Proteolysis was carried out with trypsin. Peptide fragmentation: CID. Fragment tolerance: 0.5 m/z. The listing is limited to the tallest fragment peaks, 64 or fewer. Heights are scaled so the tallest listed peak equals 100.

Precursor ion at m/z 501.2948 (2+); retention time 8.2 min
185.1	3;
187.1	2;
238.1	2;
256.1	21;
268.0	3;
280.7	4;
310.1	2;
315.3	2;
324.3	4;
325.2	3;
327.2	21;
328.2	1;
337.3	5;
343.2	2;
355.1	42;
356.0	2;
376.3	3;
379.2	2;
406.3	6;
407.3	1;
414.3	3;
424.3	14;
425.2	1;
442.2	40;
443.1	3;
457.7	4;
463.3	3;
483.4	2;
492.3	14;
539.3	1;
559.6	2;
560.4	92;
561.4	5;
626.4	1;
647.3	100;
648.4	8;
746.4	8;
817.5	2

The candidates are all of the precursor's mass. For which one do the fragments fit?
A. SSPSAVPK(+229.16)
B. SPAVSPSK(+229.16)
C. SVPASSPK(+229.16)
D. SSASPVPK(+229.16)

B (SPAVSPSK(+229.16)). Matched b and y ions by option: 4 for A, 14 for B, 9 for C and 5 for D.

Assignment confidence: 99%
Annotation: 376.3 is y1 | 463.3 is y2 | 560.4 is y3 | 647.3 is y4 | 324.3 is y4^2 | 746.4 is y5 | 817.5 is y6 | 457.7 is y7^2 | 185.1 is b2 | 256.1 is b3 | 355.1 is b4 | 442.2 is b5 | 238.1 is b3-H2O | 337.3 is b4-H2O | 424.3 is b5-H2O | 327.2 is a4 | 414.3 is a5 | 492.3 is parent-H2O^2 | 356.0 is b4 isotope | 425.2 is b5-H2O isotope | 443.1 is b5 isotope | 561.4 is y3 isotope | 648.4 is y4 isotope